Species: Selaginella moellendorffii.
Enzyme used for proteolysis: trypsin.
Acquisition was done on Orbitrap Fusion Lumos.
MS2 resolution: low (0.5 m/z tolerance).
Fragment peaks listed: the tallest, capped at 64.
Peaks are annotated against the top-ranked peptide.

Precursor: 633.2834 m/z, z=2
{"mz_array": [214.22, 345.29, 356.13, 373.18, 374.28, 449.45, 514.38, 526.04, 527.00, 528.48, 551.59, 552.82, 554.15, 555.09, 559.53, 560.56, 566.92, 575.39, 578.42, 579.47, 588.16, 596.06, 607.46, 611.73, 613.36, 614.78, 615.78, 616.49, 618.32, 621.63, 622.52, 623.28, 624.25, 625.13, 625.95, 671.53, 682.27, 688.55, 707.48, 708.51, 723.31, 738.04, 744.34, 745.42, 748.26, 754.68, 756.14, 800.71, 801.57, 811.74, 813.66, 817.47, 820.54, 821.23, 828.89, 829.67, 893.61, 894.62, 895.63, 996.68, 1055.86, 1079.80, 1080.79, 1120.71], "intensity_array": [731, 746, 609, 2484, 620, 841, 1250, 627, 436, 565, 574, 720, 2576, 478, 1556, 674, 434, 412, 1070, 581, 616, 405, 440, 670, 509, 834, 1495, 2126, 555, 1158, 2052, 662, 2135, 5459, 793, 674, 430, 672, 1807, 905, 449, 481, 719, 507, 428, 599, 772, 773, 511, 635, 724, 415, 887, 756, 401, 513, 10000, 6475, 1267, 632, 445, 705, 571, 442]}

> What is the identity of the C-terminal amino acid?
It is lysine (K).

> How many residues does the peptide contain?
Residue count: 9.

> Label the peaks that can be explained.
| m/z | ion |
|---|---|
| 449.45 | y4 |
| 578.42 | y5 +E |
| 707.48 | y6 +E |
| 893.61 | y7 +W |
| 373.18 | b2 +WW |
| 559.53 | b3 +W |
| 688.55 | b4 +E |
| 817.47 | b5 +E |
| 624.25 | precursor-18^2 |
| 374.28 | b2 isotope |
| 708.51 | y6 isotope |
| 894.62 | y7 isotope |

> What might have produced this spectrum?
WWWEETNSK, very strong, 99%

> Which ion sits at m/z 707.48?
Peak m/z 707.48 -> y6: the last 6 residues (EETNSK), charge 1+.

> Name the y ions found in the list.
y4, y5, y6 and y7.